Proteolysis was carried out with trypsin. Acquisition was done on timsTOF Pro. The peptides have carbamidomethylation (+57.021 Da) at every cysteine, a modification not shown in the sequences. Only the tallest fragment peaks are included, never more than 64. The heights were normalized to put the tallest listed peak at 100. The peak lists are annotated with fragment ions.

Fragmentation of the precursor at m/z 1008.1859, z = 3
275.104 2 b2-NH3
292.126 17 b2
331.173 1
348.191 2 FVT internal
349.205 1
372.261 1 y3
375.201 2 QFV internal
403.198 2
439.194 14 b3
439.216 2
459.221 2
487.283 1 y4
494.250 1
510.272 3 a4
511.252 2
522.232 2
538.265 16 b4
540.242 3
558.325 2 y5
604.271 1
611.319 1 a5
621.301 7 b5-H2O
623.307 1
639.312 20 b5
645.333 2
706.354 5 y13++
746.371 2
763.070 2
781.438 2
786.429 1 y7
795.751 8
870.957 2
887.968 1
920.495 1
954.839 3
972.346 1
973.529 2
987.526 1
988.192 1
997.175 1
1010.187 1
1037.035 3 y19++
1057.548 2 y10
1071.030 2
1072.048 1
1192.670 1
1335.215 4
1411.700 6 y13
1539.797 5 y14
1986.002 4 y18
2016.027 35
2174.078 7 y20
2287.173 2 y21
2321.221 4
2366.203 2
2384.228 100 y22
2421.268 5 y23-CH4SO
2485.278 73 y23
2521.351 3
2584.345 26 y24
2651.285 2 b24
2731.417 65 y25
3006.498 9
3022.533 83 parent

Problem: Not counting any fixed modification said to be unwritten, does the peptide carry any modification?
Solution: Yes. On the peptide: oxidation on M10.

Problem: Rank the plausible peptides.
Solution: YQFVTPLTSM[Oxidation]VVTKPQEGDVEVADKPK, probability 99%